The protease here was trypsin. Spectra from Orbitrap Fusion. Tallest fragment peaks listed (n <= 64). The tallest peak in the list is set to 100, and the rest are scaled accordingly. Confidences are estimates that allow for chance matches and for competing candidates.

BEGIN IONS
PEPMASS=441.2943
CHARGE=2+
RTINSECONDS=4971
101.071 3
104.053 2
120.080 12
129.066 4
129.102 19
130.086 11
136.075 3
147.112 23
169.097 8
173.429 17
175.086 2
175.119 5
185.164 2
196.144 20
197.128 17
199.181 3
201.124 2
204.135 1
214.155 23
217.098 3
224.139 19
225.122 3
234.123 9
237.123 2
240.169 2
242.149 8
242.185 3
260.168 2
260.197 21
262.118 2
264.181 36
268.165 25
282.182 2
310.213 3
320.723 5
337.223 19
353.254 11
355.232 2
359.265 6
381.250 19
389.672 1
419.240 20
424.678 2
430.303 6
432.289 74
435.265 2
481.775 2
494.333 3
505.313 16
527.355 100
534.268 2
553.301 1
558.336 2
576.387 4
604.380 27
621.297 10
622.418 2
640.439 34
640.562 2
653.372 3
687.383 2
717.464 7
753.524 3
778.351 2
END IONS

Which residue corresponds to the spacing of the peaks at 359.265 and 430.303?
Gap of 71.038 observed, consistent with residue mass 71.037 for alanine (A).

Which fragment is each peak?
- y_5, 527.36
- prec-H2O 2+, 432.29
- y_5 2+, 264.18
- y_6, 640.44
- b_6-H2O, 604.38
- internal-PAV, 268.17
- a_2, 214.16
- y_1, 147.11
- y_2, 260.20
- b_2-H2O, 224.14
- b_3-H2O, 337.22
- y_1-H2O, 129.10
- internal-IPAV, 381.25
- b_5-H2O, 505.31
- y_1-NH3, 130.09
- internal-PA, 169.10
- b_2, 242.15
- b_7-H2O, 717.46
- y_4, 430.30
- y_3, 359.27
- y_6 2+, 320.72
- y_2-H2O, 242.19
- y_7, 753.52
- b_2-NH3, 225.12
- a_1, 101.07
- internal-IPA, 282.18
- b_3, 355.23

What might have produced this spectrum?
#1 QIIPAVIK [99%]

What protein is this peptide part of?
Glutamate--ammonia ligase, catalytic domain protein (glnA, C0CU24, [Clostridium] asparagiforme), residues 597 to 604.

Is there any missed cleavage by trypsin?
No, none.

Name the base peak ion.
Peak m/z 527.355 -> y_5: the last 5 residues (PAVIK), charge 1+.